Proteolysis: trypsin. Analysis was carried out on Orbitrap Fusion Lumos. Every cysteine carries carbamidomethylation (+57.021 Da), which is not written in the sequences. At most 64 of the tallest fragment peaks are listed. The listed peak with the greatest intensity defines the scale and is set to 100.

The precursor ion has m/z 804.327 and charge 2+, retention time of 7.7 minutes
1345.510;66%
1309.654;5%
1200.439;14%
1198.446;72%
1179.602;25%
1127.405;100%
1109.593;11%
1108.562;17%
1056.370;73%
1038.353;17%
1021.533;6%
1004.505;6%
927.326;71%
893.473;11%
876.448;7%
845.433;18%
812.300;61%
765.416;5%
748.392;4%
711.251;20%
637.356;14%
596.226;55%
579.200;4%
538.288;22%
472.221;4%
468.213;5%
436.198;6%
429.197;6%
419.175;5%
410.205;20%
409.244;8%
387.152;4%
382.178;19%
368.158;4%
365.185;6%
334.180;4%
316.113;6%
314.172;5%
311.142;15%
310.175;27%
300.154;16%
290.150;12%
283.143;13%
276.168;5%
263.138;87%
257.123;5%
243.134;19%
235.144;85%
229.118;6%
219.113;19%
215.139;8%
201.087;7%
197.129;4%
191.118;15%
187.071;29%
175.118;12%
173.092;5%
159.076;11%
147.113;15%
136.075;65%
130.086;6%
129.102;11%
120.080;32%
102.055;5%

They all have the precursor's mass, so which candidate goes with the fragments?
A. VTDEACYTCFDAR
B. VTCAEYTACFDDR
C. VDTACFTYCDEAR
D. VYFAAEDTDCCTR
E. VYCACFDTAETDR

Option D: VYFAAEDTDCCTR. Count of matched b and y ions: 1 for A, 2 for B, 1 for C, 13 for D and 4 for E.

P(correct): 0.99
Peak identities: 1127.405 y9, 263.138 b2, 235.144 a2, 1056.370 y8, 1198.446 y10, 927.326 y7, 1345.510 y11, 136.075 immonium Y, 812.300 y6, 596.226 y4, 120.080 immonium F, 410.205 b3, 711.251 y5, 382.178 internal-YFA, 219.113 internal-FA, 1038.353 y8-H2O, 191.118 internal-FA-CO, 175.118 y1, 290.150 internal-FAA, 201.087 internal-AE, 316.113 internal-AED, 436.198 y3, 102.055 immonium E, 173.092 internal-AE-CO, 276.168 y2, 387.152 internal-AAED, 579.200 y4-NH3